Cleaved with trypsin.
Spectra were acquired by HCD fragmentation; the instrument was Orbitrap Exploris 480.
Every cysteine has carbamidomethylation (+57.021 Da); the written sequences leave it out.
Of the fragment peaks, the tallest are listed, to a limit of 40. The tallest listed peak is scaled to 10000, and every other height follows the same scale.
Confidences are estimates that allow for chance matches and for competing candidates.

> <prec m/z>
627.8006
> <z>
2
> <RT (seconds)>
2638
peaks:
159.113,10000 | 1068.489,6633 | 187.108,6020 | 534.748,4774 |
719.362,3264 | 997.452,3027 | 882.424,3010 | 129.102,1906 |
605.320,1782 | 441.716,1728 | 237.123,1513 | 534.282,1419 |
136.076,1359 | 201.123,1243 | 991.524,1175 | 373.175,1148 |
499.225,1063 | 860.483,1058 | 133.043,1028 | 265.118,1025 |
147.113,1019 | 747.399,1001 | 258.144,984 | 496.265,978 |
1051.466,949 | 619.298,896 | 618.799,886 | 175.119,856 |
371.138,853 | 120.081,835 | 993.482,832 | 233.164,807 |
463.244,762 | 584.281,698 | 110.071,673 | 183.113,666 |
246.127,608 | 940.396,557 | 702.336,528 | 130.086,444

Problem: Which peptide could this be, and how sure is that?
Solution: SVADYNAACRK (firm, 99%)

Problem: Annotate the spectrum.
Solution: y1 147.11 | y3 463.24 | y4 534.28 | y5 605.32 | y6 719.36 | y7 882.42 | y7^2 441.72 | y8 997.45 | y8^2 499.23 | y9 1068.49 | y9^2 534.75 | y10^2 584.28 | b2 187.11 | b3 258.14 | b4 373.18 | y1-H2O 129.10 | y1-NH3 130.09 | y6-NH3 702.34 | y9-NH3 1051.47 | a2 159.11 | precursor-H2O^2 618.80 | immonium C(cam) 133.04 | immonium Y 136.08 | precursor-H2O^2 13C 619.30

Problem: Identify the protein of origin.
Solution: Isoleucine--tRNA ligase (ileS, Q8A9K9, Bacteroides thetaiotaomicron), residues 114 to 124 (shared; other genes: 2).

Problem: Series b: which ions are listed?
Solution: b2, b3 and b4.